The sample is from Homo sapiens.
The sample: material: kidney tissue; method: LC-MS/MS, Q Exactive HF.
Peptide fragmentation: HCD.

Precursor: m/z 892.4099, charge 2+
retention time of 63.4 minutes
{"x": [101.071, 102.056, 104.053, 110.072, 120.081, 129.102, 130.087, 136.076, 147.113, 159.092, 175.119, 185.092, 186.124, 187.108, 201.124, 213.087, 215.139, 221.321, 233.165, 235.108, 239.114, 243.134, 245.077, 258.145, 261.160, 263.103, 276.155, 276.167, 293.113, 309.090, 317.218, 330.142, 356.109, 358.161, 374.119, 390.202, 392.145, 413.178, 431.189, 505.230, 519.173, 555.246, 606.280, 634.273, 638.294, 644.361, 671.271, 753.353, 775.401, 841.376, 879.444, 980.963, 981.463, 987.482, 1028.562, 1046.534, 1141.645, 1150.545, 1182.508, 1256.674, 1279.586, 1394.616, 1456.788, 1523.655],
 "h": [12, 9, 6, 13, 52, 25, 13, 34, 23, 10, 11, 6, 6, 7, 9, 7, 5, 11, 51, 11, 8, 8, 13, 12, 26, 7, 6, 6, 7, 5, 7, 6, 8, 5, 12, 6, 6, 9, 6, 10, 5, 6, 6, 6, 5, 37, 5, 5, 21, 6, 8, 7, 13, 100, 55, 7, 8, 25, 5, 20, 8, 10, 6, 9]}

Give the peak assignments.
147.113: y_1
317.218: y_3
644.361: y_6
775.401: y_7
987.482: y_9
1150.545: y_10
1279.586: y_11
1394.616: y_12
1523.655: y_13
261.160: b_2
390.202: b_3
505.230: b_4
634.273: b_5
129.102: y_1-18
130.087: y_1-17
233.165: a_2
606.280: a_5
185.092: internal PD-28
213.087: internal PD
215.139: internal LE-28
243.134: internal LE
245.077: internal ED
293.113: internal EY
356.109: internal EDE-18
358.161: internal LED
374.119: internal EDE
671.271: internal PDMPTE
102.056: immonium E
104.053: immonium M
120.081: immonium F
136.076: immonium Y

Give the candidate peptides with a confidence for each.
FLEDEYPDMPTEGIK
Chance of being right: 0.99

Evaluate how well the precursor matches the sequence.
By calculation the m/z is 892.4084, which means an error of +1.7 ppm.